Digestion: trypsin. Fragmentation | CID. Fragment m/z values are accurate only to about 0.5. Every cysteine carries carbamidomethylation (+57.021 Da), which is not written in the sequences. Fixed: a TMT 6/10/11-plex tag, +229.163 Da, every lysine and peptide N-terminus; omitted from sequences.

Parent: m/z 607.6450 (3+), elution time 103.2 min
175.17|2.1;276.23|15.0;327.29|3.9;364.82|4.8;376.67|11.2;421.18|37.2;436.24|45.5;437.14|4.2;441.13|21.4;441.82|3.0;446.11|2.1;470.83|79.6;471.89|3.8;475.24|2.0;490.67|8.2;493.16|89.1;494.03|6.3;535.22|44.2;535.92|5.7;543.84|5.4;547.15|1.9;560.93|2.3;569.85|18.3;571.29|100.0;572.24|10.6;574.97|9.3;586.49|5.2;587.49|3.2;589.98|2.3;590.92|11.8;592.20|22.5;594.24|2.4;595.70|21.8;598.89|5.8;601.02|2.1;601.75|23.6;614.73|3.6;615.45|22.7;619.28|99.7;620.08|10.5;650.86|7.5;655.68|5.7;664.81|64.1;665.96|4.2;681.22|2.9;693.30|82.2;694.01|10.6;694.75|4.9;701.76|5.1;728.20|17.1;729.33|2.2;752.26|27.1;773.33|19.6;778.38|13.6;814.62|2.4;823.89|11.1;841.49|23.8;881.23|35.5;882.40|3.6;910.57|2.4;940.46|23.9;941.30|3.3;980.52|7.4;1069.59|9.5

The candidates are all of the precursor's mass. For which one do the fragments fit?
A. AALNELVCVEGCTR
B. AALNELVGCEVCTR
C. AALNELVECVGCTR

Best fit: C
The number of matched b and y ions is 13 for A, 14 for B and 17 for C.

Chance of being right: 99%
Explained peaks: 175.17 y1; 276.23 y2; 376.67 y6 2+; 421.18 b6 2+; 436.24 y3; 437.14 y3 M+1; 441.13 y7 2+; 470.83 b7 2+; 490.67 y8 2+; 493.16 y4; 494.03 y4 M+1; 535.22 b8 2+; 592.20 y5; 601.75 prec-H2O 3+; 615.45 b9 2+; 664.81 b10 2+; 693.30 b11 2+; 728.20 b5; 729.33 b5 M+1; 752.26 y6; 773.33 b12 2+; 823.89 b13 2+; 841.49 b6; 881.23 y7; 882.40 y7 M+1; 940.46 b7; 941.30 b7 M+1; 980.52 y8; 1069.59 b8